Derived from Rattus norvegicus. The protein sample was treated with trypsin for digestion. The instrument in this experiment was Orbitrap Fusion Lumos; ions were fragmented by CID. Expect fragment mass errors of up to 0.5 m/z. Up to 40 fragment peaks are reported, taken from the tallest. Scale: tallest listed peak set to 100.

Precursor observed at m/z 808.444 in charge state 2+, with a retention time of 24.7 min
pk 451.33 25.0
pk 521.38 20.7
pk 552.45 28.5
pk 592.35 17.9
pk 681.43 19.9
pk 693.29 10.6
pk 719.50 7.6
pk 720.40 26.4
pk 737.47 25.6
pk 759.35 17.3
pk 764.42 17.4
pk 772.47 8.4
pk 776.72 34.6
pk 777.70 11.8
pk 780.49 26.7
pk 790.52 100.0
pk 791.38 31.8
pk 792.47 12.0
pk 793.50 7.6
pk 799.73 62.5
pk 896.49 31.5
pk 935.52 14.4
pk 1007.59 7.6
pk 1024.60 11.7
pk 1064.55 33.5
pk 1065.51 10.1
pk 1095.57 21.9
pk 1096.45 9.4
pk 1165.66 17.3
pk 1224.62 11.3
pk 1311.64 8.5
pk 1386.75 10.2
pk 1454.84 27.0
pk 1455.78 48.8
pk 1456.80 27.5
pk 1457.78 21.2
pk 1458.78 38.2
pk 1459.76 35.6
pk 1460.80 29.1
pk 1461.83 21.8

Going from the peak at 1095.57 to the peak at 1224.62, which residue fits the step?
The spacing of 129.05 matches glutamate (E), whose residue mass is 129.04.

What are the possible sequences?
  (+304.21)-SEAQSQETK(+304.21)	very strong

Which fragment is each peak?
{"451.33": "y1 +K(+304.21)", "552.45": "y2 +T", "681.43": "y3 +E", "896.49": "y5 +SQ", "1024.60": "y6 +Q", "1095.57": "y7 +A", "1224.62": "y8 +E", "521.38": "b2 +(+304.21)-SE", "592.35": "b3 +A", "720.40": "b4 +Q", "935.52": "b6 +SQ", "1064.55": "b7 +E", "1165.66": "b8 +T", "1007.59": "y6-NH3", "799.73": "prec-H2O++", "1065.51": "b7 13C", "1096.45": "y7 13C"}

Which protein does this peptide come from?
Sorting nexin 25 (Snx25, A0A8I5ZS17), residues 906 to 914.

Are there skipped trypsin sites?
Count: 0.

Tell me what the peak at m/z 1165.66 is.
m/z 1165.66: b8, the first 8 residues (SEAQSQET), charge 1+.